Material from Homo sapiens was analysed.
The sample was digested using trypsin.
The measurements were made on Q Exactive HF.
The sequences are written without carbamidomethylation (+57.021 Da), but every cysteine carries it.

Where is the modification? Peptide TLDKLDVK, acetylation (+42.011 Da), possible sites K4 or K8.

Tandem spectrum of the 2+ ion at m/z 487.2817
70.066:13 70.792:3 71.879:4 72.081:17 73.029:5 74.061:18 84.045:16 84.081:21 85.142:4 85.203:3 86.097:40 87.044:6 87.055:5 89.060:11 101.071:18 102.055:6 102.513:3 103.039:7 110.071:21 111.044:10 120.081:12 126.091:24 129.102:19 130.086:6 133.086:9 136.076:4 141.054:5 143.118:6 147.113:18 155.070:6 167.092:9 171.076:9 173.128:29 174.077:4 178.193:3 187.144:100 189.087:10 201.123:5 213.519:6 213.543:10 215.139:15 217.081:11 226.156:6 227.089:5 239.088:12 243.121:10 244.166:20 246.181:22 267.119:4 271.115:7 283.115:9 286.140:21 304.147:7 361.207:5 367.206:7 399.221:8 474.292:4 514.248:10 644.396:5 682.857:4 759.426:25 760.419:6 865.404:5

K4 is the modified position, so the peptide reads TLDK(ac)LDVK. Ion evidence (y1 at 147.113, y2 at 246.181 and y3 at 361.207) fits K4, not K8.

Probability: 0.99
Peak identities: a2 at 187.144 | immonium L/I at 86.097 | y6 at 759.426 | immonium K(ac)-NH3 at 126.091 | y2 at 246.181 | immonium K-NH3 at 84.081 | y1-H2O at 129.102 | y1 at 147.113 | a1 at 74.061 | immonium V at 72.081 | b2 at 215.139 | int DK(ac)LD at 514.248 | int LDK(ac) at 399.221 | y1-NH3 at 130.086 | immonium K(ac) at 143.118 | y5 at 644.396 | y3 at 361.207 | y4 at 474.292